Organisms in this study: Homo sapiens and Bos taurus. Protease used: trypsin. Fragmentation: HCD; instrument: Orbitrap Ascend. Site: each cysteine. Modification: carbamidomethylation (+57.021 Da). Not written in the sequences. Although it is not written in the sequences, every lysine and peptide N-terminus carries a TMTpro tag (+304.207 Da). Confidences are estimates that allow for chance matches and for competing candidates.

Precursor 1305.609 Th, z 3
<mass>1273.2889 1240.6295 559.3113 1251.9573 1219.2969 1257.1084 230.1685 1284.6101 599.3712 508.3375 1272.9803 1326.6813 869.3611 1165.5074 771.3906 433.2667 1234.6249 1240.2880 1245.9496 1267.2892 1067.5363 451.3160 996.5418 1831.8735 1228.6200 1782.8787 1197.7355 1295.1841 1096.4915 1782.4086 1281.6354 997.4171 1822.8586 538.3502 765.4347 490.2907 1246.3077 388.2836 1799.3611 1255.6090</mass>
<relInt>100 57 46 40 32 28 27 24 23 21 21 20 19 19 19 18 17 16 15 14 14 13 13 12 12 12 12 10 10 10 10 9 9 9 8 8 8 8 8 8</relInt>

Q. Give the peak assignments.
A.
451.3160  y1 +K
508.3375  y2 +G
765.4347  y4 +QE
1197.7355  y5 +K
599.3712  y5(2+)
996.5418  y12(2+)
1228.6200  y16(2+)
1326.6813  y18(2+) +PV
433.2667  b1 +Q
490.2907  b2 +G
869.3611  b5 +S(ph)PD
997.4171  b6 +Q
1096.4915  b7 +V
559.3113  b3-H3PO4
771.3906  b5-H3PO4
1165.5074  b8-H3PO4

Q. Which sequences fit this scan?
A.
1. QGS(ph)PDQVS(ph)PVSEM(ox)TSTSLYQDKQEGK (98%)

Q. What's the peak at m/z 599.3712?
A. Peak m/z 599.3712 -> y5(2+): the last 5 residues (KQEGK), charge 2+.

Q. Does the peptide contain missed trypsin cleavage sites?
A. 1 missed, following K22.

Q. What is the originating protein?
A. Microtubule-associated protein 1B (MAP1B, P46821, Homo sapiens), residues 1436 to 1461.

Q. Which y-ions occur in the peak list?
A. y1, y2, y4, y5, y12, y16 and y18.